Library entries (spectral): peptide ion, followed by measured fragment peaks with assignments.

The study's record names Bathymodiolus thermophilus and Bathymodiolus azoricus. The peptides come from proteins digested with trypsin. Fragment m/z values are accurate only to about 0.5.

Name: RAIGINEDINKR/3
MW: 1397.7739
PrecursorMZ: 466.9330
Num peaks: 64
175.14 24 y1
199.16 9
265.70 17
285.28 13 y2-H2O
323.38 27 y5^2 or b3-H2O
338.30 27
339.26 18
357.30 24
378.03 9 b7^2
378.83 14
380.60 10
388.18 11
398.32 27 b4
409.42 12
417.27 32 y3
418.28 12 y3 isotope
427.20 13
432.26 14
434.57 10
435.48 9
436.52 12
438.52 17
439.44 21
440.62 9
444.20 15
445.06 23 y7^2
446.28 14
448.22 32
449.25 51
450.27 24
451.39 10
454.55 26
455.43 36
456.77 30
457.59 100
458.48 54
460.20 17
461.23 22
483.41 9
511.29 35 b5
512.48 12 b5 isotope
530.42 23 y4
577.44 9
590.48 10
591.85 12
593.10 11
594.30 12
595.23 10
599.20 15
600.10 66
601.02 12
625.48 19 b6
626.62 14
631.40 10
634.97 10
645.52 34 y5
646.45 16 y5 isotope
647.30 17
670.85 10
754.48 12 b7
774.53 12 y6
794.34 14
795.55 9
869.60 16 b8
How sure: almost certain

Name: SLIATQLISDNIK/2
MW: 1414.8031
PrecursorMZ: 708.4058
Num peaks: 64
434.34 10
478.30 11
489.39 37 y4
559.30 10 y5-NH3
576.37 100 y5
608.19 34 y11^2
635.57 9
640.28 16
652.41 21
658.53 11
669.96 10
673.69 25
679.49 12
689.46 53 y6
690.50 16 y6 isotope
691.24 26
693.63 10
694.74 10
696.00 22
696.78 14
697.75 10
698.84 32
699.52 87 precursor-H2O^2
727.39 27 b7
733.13 51
735.93 15
765.60 11
779.44 13
782.37 10
784.27 9
793.73 9
802.43 34 y7
816.07 10
817.11 17
821.62 9
822.47 27 b8-H2O
825.97 19
826.70 12
834.13 9
837.11 9
840.43 70 b8
841.80 61
845.28 10
863.09 10
884.12 12
890.65 14
908.83 9
909.61 14
910.64 10
926.18 10
927.48 31 b9
930.52 19 y8
935.62 28
936.71 50
937.57 35
938.60 11
955.29 11
961.68 33
974.58 15
1031.61 19 y9
1042.31 14
1102.55 30 y10
1251.56 9 b12-H2O
1269.48 43 b12
How sure: highly likely

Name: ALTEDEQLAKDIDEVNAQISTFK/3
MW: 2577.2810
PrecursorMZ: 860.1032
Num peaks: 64
395.34 20 y3
464.34 3 y4-H2O
482.35 29 y4
483.47 2 y4 isotope
595.43 13 y5
607.77 3
650.53 4
664.40 4 b12^2
721.98 7 b13^2
722.78 3
723.53 9 y6
724.51 3 y6 isotope
729.87 3
777.73 3
779.53 4
786.52 22 b14^2
787.68 3
794.43 11 y7
804.61 3 y14^2
822.03 6
827.08 9 b15-H2O^2
835.91 34 b15^2
836.58 8
840.03 3 y15^2
840.91 3
842.27 5
843.15 2
848.37 80
850.27 3
851.01 3
891.25 4
892.74 10 b16^2
893.51 3
908.43 26 y8
909.56 6 y8 isotope
915.19 3
919.61 3
928.65 23 b17^2
971.46 4 b9
984.12 4
992.65 20 b18^2
999.26 3
1007.52 7 y9
1040.32 16 b19-H2O^2
1041.12 3
1049.20 96 b19^2
1065.93 3
1083.89 14 b20-H2O^2
1092.72 100 b20^2
1119.45 2
1125.01 2
1134.18 7
1136.51 4 y10
1143.21 13 b21^2
1198.22 3
1198.97 3
1207.95 8
1216.70 24 b22^2
1224.95 2
1251.50 5 y11
1327.44 4
1442.66 2 b13
1571.71 2 b14
1670.80 3 b15
How sure: almost certain

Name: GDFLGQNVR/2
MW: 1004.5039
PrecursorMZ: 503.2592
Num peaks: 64
175.20 6 y1
274.31 4 y2
281.19 3
320.06 13 b3
387.42 5
388.28 11 y3
404.66 3
405.27 11 a4
415.13 9
417.33 24 y7^2
418.37 2
430.43 2
433.17 30 b4
447.48 2
449.60 2
455.66 2
460.38 3
464.90 2
466.85 2
469.64 2
470.39 2
471.60 3
472.39 2
474.55 3
475.57 2
480.23 3
481.21 6
482.07 2
482.72 3
484.47 7
485.24 8
485.99 10
487.84 5
488.74 6
489.65 2
490.37 8 b5
491.28 11
492.23 2
493.57 27
494.48 42 precursor-H2O^2
495.49 3
496.51 7
516.35 8 y4
556.45 3
573.40 100 y5
574.45 5 y5 isotope
587.19 2
588.20 2
590.11 2
608.51 2
615.87 2
618.36 6 b6
622.50 2
637.73 3
646.54 4
647.68 4
648.61 3
682.27 2
686.52 20 y6
715.44 4 b7-NH3
732.14 4
813.47 2 b8-H2O
814.49 3 b8-NH3
831.38 9 b8
How sure: almost certain